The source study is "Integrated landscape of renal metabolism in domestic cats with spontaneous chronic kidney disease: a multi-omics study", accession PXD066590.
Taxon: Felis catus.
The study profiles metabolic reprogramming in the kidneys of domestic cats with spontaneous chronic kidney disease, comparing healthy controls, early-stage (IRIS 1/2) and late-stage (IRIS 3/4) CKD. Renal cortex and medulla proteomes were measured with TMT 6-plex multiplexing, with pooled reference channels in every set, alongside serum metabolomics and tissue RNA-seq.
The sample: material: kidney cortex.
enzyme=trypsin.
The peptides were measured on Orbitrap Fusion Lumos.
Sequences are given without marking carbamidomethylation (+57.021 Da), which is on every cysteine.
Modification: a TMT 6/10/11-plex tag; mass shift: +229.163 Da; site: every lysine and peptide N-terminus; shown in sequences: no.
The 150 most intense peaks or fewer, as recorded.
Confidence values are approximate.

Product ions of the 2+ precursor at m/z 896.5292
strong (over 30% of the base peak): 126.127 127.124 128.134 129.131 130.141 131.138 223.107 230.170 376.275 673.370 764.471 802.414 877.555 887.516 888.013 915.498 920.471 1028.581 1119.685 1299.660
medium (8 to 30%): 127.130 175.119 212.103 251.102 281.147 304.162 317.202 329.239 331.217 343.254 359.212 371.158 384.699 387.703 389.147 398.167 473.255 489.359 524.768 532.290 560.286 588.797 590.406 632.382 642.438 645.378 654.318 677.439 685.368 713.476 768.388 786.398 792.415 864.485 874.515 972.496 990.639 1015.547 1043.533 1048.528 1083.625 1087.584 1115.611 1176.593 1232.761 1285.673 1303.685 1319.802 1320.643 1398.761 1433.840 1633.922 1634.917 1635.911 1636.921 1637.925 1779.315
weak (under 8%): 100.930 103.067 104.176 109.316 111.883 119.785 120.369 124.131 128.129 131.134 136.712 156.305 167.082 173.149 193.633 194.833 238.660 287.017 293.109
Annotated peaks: y1 (376.275), y2 (489.359), y3 (590.406), y4 (677.439), y5 (764.471), y6 (877.555), y7 (990.639), y8 (1119.685), y9 (1232.761), y10 (1319.802), y11 (1433.840), b1 (359.212), b2 (473.255), b3 (560.286), b4 (673.370), b5 (802.414), b6 (915.498), b7 (1028.581), b8 (1115.611), b10 (1303.685), b10-H2O (1285.673), b11-H2O (1398.761), a1 (331.217), a3 (532.290), a4 (645.378), parent-H2O^2+ (887.516), intact tag (230.170), reporter (126.127), reporter (127.124), reporter (127.130), reporter (128.129), reporter (128.134), reporter (129.131), reporter (130.141), reporter (131.134), reporter (131.138), parent-H2O^2+ isotope (888.013)
Top candidate: ENSIEILSSTIK [0.99]
Mods: only the fixed ones | Elemental formula: C73[13C]8H140N16[15N]2O26 | Calculated monoisotopic mass: 1791.0395 Da | Error: +2.4 ppm | Explained intensity: 65% | Residues whose order the peaks leave open: none